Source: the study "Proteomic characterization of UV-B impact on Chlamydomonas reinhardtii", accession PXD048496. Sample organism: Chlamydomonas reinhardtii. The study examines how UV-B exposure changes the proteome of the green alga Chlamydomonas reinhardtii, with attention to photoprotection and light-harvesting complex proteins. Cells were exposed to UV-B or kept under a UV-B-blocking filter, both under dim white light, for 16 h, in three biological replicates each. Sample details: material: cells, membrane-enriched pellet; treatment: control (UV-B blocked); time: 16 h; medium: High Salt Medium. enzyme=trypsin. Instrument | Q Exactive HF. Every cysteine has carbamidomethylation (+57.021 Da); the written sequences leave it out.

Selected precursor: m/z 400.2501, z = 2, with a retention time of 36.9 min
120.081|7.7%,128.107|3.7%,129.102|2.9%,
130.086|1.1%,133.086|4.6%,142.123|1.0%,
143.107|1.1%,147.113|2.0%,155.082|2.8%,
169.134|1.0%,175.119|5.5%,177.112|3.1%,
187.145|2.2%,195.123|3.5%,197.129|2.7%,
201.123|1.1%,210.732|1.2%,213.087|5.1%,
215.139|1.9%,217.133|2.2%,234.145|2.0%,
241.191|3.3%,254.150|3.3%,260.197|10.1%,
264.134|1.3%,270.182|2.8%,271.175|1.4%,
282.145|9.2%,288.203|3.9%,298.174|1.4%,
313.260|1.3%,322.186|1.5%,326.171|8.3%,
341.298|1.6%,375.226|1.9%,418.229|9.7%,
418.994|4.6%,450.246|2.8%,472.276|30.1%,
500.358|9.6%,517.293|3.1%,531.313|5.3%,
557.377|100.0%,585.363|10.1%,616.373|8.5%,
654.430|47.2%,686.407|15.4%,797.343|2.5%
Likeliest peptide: LTLPDLK
Confidence: 99%
Alternatives: n/a
Theoretical neutral mass: 798.4851 Da | Error: +0.7 ppm | Cleavages seen: 6 of 6 | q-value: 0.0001 | Observed mass: 798.486 Da | Residues whose order the peaks leave open: none
Annotation: 129.102: y1-H2O, 130.086: y1-NH3, 147.113: y1, 187.145: a2, 197.129: b2-H2O, 215.139: b2, 260.197: y2, 326.171: LPD internal, 375.226: y3, 472.276: y4, 585.363: y5, 686.407: y6